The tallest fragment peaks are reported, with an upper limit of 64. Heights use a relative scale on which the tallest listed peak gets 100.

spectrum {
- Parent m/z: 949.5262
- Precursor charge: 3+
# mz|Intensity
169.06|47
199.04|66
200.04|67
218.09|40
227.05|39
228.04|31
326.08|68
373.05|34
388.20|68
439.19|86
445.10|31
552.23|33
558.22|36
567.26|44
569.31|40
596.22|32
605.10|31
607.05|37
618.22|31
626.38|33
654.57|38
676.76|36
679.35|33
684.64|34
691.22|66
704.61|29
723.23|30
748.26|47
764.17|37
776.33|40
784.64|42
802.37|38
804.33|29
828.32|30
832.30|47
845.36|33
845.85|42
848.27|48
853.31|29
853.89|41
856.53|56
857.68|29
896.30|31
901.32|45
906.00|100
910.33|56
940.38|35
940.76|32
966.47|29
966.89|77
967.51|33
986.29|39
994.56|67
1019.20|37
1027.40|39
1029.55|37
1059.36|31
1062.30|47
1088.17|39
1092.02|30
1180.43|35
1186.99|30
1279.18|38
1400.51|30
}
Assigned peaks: 218.09 [y2+], 388.20 [y4+], 558.22 [y6+], 802.37 [y8+], 1029.55 [y10+], 1092.02 [y20++], 227.05 [b2+], 552.23 [b5+], 845.85 [b15++], 966.89 [b17++], 1180.43 [b21++], 804.33 [y15-NH3++], 199.04 [a2+]
Proposed peptide: IIPVELLQM[Oxidation]LGSHNQQNLLMAVAVAK
ID confidence: good, 90%
Not ruled out: none
PTMs: oxidation on M9; Precursor mass error: +0.3 ppm; Bond coverage: 11 of 25; Species: Trichodesmium erythraeum

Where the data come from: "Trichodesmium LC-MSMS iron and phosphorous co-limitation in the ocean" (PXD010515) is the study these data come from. organism=Trichodesmium erythraeum IMS101. Conditions of this sample: strain: IMS101. Cleaved with trypsin. Data were collected on Orbitrap Fusion. Expect fragment mass errors of up to 0.5 m/z.